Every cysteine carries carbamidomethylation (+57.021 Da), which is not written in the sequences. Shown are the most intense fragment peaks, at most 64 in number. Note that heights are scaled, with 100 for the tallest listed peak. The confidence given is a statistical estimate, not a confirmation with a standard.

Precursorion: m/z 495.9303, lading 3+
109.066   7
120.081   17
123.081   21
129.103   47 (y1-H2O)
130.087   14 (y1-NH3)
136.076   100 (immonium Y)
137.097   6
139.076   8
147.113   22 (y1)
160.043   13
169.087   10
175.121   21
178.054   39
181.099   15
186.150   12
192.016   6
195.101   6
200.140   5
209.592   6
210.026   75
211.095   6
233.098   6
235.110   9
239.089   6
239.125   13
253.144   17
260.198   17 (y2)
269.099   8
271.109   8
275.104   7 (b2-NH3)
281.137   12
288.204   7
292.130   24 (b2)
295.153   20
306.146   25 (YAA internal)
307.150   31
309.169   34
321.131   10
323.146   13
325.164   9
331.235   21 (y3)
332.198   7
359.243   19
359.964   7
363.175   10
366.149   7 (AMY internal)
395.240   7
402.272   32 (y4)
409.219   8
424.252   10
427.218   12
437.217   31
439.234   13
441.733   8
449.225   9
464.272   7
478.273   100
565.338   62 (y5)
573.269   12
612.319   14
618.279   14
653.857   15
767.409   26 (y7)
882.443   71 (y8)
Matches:
  YQAKLDAMYAAIK, probability 99%
Modifications: none; Chemical formula: C68H108N16O19S; Theoretical neutral mass: 1484.7697 Da; Error: -0.4 ppm; Matched intensity: 38%; Bond coverage: 8 of 12; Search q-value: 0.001; Protein: Long-chain-fatty-acid--CoA ligase (CHLRE_13g566650v5, A0A2K3CZB0); Species: Chlamydomonas reinhardtii; Measured neutral mass: 1484.769 Da; Order taken from the database: Y1-Q2, A3-L5, A7-M8

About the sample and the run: The analysed material came from Chlamydomonas reinhardtii. The sample: material: isolated lipid droplets; treatment: nitrogen starvation; genotype: wild type. Enzyme used for proteolysis: trypsin. Data were collected on Q Exactive HF.